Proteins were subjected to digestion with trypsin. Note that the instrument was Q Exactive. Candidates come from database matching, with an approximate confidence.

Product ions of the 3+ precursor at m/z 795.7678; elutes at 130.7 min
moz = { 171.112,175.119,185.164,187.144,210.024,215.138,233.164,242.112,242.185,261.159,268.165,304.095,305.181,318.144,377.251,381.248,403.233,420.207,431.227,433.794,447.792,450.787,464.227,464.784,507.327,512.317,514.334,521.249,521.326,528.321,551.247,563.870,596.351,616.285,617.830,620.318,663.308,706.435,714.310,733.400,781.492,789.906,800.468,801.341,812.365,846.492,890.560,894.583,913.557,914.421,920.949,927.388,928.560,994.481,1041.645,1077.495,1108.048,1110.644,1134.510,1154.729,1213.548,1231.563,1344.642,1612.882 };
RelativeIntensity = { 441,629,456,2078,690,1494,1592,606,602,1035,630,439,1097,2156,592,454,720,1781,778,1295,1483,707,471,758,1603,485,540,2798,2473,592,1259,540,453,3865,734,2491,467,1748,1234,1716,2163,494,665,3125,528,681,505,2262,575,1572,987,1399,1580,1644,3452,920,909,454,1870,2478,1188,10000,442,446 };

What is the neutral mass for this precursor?
Take the m/z, subtract 1.00728, multiply what remains by 3, and you get 2384.282 Da.

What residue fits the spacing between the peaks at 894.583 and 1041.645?
Peak-to-peak difference 147.062; matches phenylalanine (F), residue mass 147.068.

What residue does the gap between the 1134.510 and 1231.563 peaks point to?
Here the gap is 97.053, a match for proline (P) with its residue mass of 97.053.

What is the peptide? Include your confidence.
LKGKSPGIIFIPGYLSYMN[+0.9840]GTK
P(correct): 99%
Other candidates: n/a

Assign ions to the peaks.
171.112 [int(GI)], 233.164 [int(IF-CO)], 242.112 [int(SPG)], 242.185 [b2], 261.159 [int(IF)], 268.165 [int(PGI)], 304.095 [int(MN[+0.9840]G)], 305.181 [y3], 318.144 [int(PGY)], 381.248 [int(PGII)], 420.207 [y4], 431.227 [int(IPGY)], 447.792 [b9^2], 512.317 [b10-H2O^2], 514.334 [b5], 521.326 [b10^2], 528.321 [int(PGIIF)], 551.247 [y5], 616.285 [y11^2], 714.310 [y6], 781.492 [b8], 801.341 [y7], 894.583 [b9], 914.421 [y8], 1041.645 [b10], 1077.495 [y9], 1134.510 [y10], 1154.729 [b11], 1213.548 [y11-H2O], 1231.563 [y11], 1344.642 [y12]

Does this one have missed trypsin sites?
The number of missed sites is 2: after K2 and K4.

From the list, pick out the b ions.
b2, b5, b8, b9, b10 and b11.

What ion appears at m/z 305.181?
m/z 305.181 represents y3, namely the last 3 residues (GTK), charge 1+.

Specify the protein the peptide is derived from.
Palmitoyl-protein thioesterase ABHD10, mitochondrial (ABHD10, Q9NUJ1, Homo sapiens), residues 71 to 92.